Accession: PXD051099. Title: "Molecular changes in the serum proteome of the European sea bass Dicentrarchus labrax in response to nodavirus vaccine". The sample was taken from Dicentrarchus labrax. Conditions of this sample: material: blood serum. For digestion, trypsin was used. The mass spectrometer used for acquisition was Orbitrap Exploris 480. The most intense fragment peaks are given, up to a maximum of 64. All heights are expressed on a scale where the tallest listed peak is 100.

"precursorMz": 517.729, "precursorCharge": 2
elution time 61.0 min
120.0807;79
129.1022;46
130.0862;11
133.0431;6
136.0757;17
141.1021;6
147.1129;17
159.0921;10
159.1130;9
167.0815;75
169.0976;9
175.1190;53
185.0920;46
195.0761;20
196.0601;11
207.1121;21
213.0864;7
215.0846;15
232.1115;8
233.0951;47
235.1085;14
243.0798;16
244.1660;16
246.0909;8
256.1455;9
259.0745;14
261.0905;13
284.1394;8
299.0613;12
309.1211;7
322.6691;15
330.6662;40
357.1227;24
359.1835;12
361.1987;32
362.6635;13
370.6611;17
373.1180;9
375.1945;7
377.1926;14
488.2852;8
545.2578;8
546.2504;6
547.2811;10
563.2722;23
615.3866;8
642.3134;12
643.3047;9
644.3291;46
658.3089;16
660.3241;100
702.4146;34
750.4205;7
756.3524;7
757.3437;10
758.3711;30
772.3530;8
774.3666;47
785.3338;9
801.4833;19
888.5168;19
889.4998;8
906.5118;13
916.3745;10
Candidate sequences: {"EMNPWW[Oxidation]R": "55%", "EMNPW[Oxidation]WR": "45%"}
Localization is not certain.
Protein: Fucose binding lectin (B5AXH0)
Fragment assignments under the best match:
159.0921 → Imm-W
175.1190 → y1+
233.0951 → a2+
243.0798 → b2-H2O+
261.0905 → b2+
330.6662 → y4++
357.1227 → b3-H2O+
359.1835 → y2-H2O+
377.1926 → y2+
545.2578 → y3-H2O+
546.2504 → y3-NH3+
563.2722 → y3+
642.3134 → y4-H2O+
643.3047 → y4-NH3+
660.3241 → y4+
757.3437 → y5-NH3+
774.3666 → y5+
Apparently also in the isolation window: FSVSVNIAAK, charge 2, m/z 518.29; its peaks: y1+ 147.1129, b2+ 235.1085, y6+ 615.3866, y7+ 702.4146, y8+ 801.4833, y9+ 888.5168